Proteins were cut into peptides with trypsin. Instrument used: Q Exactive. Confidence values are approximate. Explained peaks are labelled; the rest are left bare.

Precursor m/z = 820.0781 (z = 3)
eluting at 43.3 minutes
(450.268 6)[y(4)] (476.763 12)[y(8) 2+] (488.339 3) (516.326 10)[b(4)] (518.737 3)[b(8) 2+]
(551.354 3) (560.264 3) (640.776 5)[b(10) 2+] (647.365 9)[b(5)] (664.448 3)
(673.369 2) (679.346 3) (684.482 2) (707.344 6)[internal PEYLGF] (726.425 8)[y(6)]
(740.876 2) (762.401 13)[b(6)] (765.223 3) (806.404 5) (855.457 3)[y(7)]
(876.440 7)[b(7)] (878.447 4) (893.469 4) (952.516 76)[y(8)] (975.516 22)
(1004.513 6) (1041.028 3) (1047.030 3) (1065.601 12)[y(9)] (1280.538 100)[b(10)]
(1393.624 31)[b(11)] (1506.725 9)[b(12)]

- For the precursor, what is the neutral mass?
  2457.212 Da, the result of (m/z minus 1.00728) times 3.

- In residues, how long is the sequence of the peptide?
  20 residues long.

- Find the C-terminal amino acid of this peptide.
  Residue: lysine (K).

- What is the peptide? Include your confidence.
  1) RVFIMDNC[Carbamidomethyl]EDIIPEYLGFVK, near certain, 99%

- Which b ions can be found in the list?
  b4, b5, b6, b7, b8, b10, b11 and b12.